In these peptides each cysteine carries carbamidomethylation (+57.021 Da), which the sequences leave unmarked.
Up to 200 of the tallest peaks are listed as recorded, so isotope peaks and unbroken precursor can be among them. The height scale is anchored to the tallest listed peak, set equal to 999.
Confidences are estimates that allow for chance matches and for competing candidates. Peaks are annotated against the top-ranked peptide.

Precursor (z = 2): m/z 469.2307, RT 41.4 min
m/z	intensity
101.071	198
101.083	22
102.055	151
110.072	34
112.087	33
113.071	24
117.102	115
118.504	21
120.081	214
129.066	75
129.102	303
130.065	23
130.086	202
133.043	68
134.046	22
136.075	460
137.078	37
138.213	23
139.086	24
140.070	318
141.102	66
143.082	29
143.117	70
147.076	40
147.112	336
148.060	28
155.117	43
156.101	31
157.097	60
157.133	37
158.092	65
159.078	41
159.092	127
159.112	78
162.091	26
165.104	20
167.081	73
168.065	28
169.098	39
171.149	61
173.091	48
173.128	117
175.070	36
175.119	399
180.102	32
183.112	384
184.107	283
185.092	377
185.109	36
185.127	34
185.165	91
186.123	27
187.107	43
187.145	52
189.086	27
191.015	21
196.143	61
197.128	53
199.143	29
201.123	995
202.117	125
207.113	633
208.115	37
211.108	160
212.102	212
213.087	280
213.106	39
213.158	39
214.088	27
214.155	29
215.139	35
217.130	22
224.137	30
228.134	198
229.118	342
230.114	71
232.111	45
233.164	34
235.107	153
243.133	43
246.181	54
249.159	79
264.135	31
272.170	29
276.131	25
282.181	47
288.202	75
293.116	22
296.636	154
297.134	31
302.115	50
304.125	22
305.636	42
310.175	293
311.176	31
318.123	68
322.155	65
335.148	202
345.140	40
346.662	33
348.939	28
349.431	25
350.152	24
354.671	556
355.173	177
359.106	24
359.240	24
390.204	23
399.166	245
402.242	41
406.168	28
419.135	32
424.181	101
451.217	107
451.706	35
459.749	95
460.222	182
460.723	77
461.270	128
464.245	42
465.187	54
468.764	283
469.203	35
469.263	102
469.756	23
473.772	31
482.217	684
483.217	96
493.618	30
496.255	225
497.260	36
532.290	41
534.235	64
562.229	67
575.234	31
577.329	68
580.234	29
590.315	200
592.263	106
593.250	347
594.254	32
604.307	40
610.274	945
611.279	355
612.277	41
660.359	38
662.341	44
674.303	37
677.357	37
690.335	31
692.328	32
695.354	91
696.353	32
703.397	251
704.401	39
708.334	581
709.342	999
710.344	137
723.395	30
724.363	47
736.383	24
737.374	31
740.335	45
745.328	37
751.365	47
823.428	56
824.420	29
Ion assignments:
175.119 → y1
335.148 → y2
482.217 → y3
610.274 → y4
709.342 → y5
229.118 → b2
158.092 → y1-NH3
318.123 → y2-NH3
465.187 → y3-NH3
592.263 → y4-H2O
593.250 → y4-NH3
346.662 → y5-NH3++
211.108 → b2-H2O
310.175 → b3-H2O
745.328 → b6-H2O
102.055 → a1
201.123 → a2
460.222 → p-H2O++
101.071 → Q immonium
112.087 → R-NH3 immonium
120.081 → F immonium
133.043 → C(cam) immonium
311.176 → b3-H2O 13C
460.723 → p-H2O++ 13C
483.217 → y3 13C
594.254 → y4-NH3 13C
611.279 → y4 13C
612.277 → y4 13C2
710.344 → y5 13C
Peptide call: EVVQFCR (near certain)
Elemental formula: C40H64N12O12S
Calculated monoisotopic mass: 936.4487 Da
Intensity explained: 38%
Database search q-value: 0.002
Source protein: alanine transaminase (AXG93_4620s2190, A0A176VX62)
Species: Marchantia polymorpha
Observed mass: 936.447 Da

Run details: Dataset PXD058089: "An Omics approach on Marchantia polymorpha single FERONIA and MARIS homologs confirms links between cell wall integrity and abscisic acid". The sample is from Marchantia polymorpha. Recorded for this sample: run type: fraction series; material: thallus with rhizoids; pooled conditions: Tak-1, Tak-2, Mpfer-1, Mpmri-1; extract: strong cation exchange fractionation; fraction: SCX fraction 6. Protein cleavage by trypsin. These are HCD spectra acquired on Q Exactive Plus.